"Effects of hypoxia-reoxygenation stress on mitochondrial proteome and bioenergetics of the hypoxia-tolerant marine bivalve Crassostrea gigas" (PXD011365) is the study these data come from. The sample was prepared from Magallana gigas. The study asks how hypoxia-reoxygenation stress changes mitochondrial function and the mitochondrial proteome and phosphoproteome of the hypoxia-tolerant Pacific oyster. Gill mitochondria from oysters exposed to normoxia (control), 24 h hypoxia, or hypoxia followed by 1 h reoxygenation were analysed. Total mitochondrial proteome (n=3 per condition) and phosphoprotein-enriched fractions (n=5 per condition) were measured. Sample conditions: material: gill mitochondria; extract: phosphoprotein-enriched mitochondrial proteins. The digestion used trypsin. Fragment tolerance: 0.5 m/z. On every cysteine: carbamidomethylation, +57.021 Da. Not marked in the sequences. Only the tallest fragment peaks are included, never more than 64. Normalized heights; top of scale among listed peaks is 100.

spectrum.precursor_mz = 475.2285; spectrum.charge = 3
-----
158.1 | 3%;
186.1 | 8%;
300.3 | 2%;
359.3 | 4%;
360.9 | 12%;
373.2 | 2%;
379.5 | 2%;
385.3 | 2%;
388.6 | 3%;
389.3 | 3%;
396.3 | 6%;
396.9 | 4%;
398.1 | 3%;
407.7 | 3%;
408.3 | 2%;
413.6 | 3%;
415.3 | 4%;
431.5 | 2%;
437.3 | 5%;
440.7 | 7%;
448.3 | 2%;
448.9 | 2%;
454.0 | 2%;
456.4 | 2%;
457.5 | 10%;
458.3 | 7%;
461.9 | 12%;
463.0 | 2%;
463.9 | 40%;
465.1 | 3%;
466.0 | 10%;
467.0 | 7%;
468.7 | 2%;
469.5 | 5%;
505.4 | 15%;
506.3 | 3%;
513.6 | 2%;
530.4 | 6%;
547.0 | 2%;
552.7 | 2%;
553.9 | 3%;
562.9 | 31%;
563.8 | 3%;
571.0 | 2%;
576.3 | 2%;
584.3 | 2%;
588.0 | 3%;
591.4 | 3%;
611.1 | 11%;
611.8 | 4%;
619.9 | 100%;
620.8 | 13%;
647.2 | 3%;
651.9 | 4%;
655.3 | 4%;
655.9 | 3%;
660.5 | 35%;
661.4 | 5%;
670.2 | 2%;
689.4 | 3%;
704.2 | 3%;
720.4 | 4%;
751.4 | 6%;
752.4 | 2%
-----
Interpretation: NANDSMAPTHPIR
Reliability: confident
Lower-ranked matches: none close
Modifications: none
Elemental formula: C58H94N20O20S
Precursor mass error: -2.6 ppm
Matched intensity: 46%
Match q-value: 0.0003
Residues whose order the peaks leave open: P8-H10, P11-R13
Ions assigned: y3 385.3, y6 720.4, y6²⁺ 360.9, y7²⁺ 396.3, y8²⁺ 461.9, y9²⁺ 505.4, y10²⁺ 562.9, y11²⁺ 619.9, y12²⁺ 655.3, b2 186.1, b4 415.3, b7 704.2, y11-H2O²⁺ 611.1